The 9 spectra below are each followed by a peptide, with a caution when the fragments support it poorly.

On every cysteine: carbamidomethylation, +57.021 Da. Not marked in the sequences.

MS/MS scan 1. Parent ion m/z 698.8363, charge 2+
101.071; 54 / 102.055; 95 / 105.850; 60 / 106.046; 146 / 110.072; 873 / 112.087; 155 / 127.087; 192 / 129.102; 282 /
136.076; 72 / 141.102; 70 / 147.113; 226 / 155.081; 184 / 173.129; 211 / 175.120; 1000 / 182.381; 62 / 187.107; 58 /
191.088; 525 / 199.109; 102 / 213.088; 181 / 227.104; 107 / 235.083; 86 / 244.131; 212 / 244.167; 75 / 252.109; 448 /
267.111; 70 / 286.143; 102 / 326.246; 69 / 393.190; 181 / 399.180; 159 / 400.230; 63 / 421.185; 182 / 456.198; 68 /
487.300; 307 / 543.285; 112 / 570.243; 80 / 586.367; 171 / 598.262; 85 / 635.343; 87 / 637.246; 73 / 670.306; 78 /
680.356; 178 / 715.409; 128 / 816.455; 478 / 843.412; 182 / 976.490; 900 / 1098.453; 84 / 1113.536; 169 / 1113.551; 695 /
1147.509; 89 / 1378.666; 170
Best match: GPEHCTEVGAALR
Match confidence: 99%
Mods: only the fixed ones
Backbone bonds with an ion: 8 of 12
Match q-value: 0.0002
Peak labels:
175.120,y1
976.490,y9
110.072,imm. H
1113.551,y10
816.455,y8
487.300,y5
127.087,a2
155.081,b2
421.185,b4
393.190,a4
586.367,y6
112.087,imm. R-NH3
715.409,y7
227.104,int. PE
199.109,int. PE-CO
286.143,int. EVG
102.055,imm. E
267.111,int. EH

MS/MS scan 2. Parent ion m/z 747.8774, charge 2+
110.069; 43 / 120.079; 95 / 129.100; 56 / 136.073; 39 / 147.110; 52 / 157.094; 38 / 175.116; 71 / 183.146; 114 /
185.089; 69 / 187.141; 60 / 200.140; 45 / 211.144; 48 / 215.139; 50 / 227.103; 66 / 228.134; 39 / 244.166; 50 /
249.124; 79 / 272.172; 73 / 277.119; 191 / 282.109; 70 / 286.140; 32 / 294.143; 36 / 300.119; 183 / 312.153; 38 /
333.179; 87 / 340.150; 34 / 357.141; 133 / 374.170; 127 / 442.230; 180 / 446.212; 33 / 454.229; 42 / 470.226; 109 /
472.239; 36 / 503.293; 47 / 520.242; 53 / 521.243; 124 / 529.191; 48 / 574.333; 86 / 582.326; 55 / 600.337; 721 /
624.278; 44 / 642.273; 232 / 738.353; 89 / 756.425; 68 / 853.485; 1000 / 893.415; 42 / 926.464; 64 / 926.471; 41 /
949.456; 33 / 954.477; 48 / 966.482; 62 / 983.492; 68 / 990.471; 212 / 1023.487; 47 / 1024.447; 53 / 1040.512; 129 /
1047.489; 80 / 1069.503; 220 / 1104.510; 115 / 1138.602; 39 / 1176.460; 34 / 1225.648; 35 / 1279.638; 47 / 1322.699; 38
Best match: GDPSDGLPGVPGIGEK
Match confidence: 99%
Mods: none
Backbone bonds with an ion: 9 of 15
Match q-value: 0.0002
Peak labels:
853.485,y9
600.337,y6
642.273,b7
300.119,int. DPS
357.141,b4
470.226,int. PSDGL
333.179,y3
282.109,int. DPS-H2O
756.425,y8
582.326,y6-H2O
147.110,y1
529.191,b6
503.293,y11-H2O^2
454.229,int. PGIGE
228.134,int. GIG
1138.602,y12
1322.699,y14
1225.648,y13
286.140,int. DGL

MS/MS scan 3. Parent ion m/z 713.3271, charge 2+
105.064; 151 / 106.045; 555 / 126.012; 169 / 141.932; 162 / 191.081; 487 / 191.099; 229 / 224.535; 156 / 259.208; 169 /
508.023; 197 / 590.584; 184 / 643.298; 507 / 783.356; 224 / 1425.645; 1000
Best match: AAGCGTHKPGPGCR
Match confidence: 60%
Peak labels:
1425.645,p
643.298,y6
783.356,b8

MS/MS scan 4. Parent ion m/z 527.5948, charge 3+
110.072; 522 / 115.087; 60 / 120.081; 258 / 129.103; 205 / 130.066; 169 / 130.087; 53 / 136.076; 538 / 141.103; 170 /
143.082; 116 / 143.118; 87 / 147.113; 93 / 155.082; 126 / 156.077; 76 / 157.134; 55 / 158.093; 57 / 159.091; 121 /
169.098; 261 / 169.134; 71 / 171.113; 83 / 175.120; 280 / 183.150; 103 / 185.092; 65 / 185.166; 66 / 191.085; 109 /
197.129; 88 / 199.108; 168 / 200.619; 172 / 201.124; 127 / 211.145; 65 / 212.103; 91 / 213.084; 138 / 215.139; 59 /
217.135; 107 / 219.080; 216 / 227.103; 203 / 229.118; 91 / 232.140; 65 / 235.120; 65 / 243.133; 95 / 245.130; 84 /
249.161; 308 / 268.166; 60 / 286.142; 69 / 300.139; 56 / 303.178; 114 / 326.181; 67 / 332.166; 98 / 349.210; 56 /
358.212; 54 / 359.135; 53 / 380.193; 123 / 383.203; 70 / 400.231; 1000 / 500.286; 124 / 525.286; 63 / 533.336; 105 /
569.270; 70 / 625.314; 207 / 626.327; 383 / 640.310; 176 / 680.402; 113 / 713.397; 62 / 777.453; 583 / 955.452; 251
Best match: APIGWDLSDPEPAGR
Match confidence: 99%
Mods: none
Backbone bonds with an ion: 8 of 14
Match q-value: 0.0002
Peak labels:
400.231,y4
626.327,y6
175.120,y1
169.098,b2
955.452,b9
640.310,b6
200.619,y4^2
141.103,a2
159.091,imm. W
303.178,y3
569.270,int. PIGWD
383.203,y4-NH3
232.140,y2
525.286,b5
268.166,int. PIG
158.093,y1-NH3
359.135,int. GWD

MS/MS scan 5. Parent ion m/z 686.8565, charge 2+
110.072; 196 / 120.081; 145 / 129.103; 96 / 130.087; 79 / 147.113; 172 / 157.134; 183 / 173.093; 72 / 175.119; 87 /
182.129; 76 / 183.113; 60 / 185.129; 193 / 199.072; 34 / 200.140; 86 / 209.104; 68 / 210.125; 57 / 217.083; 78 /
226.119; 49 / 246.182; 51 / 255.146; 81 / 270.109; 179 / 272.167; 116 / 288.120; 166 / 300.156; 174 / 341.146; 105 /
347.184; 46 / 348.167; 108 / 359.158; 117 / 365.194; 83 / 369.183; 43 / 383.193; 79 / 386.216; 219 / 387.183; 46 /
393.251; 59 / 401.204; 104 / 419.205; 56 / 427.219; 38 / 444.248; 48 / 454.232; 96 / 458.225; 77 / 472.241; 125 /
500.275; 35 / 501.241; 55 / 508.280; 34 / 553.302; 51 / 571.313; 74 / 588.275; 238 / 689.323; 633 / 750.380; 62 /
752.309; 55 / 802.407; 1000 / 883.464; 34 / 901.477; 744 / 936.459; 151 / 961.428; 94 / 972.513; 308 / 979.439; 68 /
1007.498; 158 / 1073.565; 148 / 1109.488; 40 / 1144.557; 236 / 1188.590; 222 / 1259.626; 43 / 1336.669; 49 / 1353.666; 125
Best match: LADTAVLTSDNPR
Match confidence: 99%
Mods: none
Backbone bonds with an ion: 11 of 12
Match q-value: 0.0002
Peak labels:
802.407,y7
901.477,y8
689.323,y6
972.513,y9
588.275,y5
1188.590,y11
386.216,y3
185.129,b2
157.134,a2
270.109,int. ADT-H2O
300.156,b3
288.120,int. ADT
1073.565,y10
472.241,b5
359.158,int. ADTA
401.204,b4
454.232,b5-H2O
175.119,y1
255.146,y2-NH3
383.193,b4-H2O
217.083,int. DT
571.313,b6
173.093,int. TA
501.241,y4
553.302,b6-H2O
444.248,a5
1259.626,y12
199.072,int. DT-H2O
883.464,y8-H2O

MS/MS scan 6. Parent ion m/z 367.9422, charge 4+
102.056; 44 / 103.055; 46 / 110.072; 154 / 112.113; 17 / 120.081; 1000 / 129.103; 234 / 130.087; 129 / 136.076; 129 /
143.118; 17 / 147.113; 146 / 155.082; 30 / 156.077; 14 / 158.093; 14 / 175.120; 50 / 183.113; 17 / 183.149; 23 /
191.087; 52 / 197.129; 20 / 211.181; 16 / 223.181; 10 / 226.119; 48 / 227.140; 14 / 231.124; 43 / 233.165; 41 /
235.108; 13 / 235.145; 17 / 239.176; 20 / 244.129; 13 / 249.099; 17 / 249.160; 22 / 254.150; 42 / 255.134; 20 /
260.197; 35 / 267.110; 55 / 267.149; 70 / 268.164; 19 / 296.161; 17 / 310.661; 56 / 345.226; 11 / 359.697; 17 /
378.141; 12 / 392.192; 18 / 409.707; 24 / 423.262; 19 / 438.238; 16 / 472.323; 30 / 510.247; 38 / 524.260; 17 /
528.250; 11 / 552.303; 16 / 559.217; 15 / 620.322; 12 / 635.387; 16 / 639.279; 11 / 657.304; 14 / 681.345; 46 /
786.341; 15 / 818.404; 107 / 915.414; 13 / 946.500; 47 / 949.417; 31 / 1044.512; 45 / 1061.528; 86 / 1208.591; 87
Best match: LFFDKHEEYLK
Match confidence: 99%
Mods: none
Backbone bonds with an ion: 9 of 10
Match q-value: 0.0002
Peak labels:
120.081,imm. F
129.103,y1-H2O
110.072,imm. H
147.113,y1
136.076,imm. Y
130.087,y1-NH3
818.404,y6
1208.591,y9
1061.528,y8
267.110,int. HE
946.500,y7
681.345,y5
102.056,imm. E
233.165,a2
260.197,y2
409.707,y6^2
423.262,y3
249.099,int. HE-H2O
552.303,y4
559.217,int. HEEY
244.129,int. DK

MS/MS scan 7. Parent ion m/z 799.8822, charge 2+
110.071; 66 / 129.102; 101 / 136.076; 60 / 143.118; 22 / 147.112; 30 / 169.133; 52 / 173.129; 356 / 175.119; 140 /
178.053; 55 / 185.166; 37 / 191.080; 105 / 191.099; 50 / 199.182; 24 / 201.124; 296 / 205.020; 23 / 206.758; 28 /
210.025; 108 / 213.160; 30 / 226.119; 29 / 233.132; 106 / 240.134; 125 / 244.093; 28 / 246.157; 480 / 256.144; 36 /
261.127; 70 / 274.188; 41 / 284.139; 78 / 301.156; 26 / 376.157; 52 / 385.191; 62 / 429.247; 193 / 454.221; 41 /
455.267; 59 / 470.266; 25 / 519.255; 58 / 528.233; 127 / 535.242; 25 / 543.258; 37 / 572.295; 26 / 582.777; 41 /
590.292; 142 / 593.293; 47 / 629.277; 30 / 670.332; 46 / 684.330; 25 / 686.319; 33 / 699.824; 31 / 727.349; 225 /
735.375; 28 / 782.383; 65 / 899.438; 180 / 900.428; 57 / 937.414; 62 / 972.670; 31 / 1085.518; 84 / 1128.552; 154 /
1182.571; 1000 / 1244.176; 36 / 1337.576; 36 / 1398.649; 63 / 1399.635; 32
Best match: TVTDPWTAHAASDAR
Match confidence: 99%
Mods: none
Backbone bonds with an ion: 9 of 14
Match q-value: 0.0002
Peak labels:
1182.571,y11
246.157,y2
173.129,a2
201.124,b2
727.349,y7
899.438,y9
590.292,y6
175.119,y1
1085.518,y10
284.139,int. PW
110.071,imm. H
1398.649,y13
385.191,int. PWT
519.255,y5
582.777,y11-H2O^2
543.258,y10^2
256.144,int. PW-CO
699.824,y13^2

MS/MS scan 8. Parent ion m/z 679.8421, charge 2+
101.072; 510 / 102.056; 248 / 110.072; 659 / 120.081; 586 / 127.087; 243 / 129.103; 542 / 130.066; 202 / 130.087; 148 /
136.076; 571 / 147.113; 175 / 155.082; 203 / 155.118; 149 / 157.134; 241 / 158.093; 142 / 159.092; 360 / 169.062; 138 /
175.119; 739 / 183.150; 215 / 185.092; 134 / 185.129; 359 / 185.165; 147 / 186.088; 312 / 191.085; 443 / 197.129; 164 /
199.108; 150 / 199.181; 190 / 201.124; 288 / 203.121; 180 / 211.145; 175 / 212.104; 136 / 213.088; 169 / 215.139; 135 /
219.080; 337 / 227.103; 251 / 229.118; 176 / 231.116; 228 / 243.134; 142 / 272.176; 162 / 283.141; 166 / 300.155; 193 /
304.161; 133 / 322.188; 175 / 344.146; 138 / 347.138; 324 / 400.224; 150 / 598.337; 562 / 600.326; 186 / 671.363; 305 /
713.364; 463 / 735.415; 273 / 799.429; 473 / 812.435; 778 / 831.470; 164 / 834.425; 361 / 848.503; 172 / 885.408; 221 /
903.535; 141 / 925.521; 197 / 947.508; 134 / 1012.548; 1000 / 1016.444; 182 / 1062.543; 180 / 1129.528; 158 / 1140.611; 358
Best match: M(+15.99)AQSIVDYIFR
Match confidence: 99%
Mods: oxidation on M1
Backbone bonds with an ion: 8 of 10
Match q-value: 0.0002
Peak labels:
1012.548,y8
812.435,y6
175.119,y1
120.081,imm. F
136.076,imm. Y
598.337,y4
101.072,imm. Q
713.364,y5
191.085,a2
1140.611,y9
219.080,b2
347.138,b3
155.082,b2-CH4SO
925.521,y7
322.188,y2
283.141,b3-CH4SO
158.093,y1-NH3

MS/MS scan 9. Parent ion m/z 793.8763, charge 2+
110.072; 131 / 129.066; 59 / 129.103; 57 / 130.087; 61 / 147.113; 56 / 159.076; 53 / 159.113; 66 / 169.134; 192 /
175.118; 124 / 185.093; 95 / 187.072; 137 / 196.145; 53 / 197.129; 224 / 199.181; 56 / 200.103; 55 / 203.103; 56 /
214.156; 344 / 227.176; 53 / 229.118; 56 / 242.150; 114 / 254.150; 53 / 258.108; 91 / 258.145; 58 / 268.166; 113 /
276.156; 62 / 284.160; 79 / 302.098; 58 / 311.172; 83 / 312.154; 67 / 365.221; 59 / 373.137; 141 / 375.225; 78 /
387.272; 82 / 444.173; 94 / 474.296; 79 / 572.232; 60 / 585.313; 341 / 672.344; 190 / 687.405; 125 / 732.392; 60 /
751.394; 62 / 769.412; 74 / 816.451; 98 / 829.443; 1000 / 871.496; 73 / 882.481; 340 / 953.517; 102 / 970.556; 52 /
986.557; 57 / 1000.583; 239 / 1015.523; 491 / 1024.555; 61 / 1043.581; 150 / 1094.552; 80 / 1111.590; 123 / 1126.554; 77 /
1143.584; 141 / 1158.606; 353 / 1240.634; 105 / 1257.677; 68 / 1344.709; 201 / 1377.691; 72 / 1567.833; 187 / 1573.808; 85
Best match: ADADAQWPTEDVIR
Match confidence: 99%
Mods: none
Backbone bonds with an ion: 9 of 13
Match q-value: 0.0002
Peak labels:
829.443,y7
1015.523,y8
1143.584,y9
373.137,b4
187.072,b2
175.118,y1
444.173,b5
258.108,b3
387.272,y3
1126.554,y9-NH3
732.392,y6
572.232,b6
302.098,int. DAD
159.076,a2

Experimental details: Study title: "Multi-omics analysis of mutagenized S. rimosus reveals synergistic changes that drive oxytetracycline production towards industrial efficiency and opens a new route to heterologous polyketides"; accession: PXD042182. Organism of origin: Streptomyces rimosus subsp. rimosus. Protease for the digest: trypsin. Measured on Q Exactive HF. Where isotope peaks gave a fragment's charge, it was converted to its singly charged m/z.